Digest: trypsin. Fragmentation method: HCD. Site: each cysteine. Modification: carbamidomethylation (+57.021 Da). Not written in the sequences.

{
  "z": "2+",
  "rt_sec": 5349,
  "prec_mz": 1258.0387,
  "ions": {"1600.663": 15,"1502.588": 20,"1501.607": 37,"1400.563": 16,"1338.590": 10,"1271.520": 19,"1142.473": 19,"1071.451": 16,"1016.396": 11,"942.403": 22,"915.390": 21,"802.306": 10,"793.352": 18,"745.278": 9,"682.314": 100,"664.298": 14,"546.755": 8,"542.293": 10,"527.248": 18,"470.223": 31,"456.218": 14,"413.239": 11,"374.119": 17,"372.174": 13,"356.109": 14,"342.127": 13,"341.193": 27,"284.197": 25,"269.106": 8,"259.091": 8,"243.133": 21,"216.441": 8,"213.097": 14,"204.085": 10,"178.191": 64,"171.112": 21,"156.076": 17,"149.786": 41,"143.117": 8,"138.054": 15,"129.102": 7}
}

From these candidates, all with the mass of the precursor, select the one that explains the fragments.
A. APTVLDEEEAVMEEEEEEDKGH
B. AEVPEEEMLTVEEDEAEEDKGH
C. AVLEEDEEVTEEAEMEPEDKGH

Choose C, AVLEEDEEVTEEAEMEPEDKGH. Series b and y, matched ions: 4 for A, 5 for B and 16 for C.

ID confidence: secure
Assignments: 682.314 (y6), 1501.607 (y13), 470.223 (PEDK internal), 341.193 (y3), 284.197 (b3), 942.403 (y8), 915.390 (b8), 243.133 (LE internal), 171.112 (b2), 1142.473 (y10), 1271.520 (y11), 527.248 (PEDKG internal), 793.352 (y7-18), 374.119 (EED internal), 156.076 (y1), 1400.563 (y12), 1071.451 (y9), 1600.663 (y14), 456.218 (y4), 664.298 (y6-18), 356.109 (EED-18 internal), 213.097 (y2), 342.127 (PED internal), 372.174 (LEE internal), 413.239 (b4), 259.091 (EE internal), 143.117 (a2)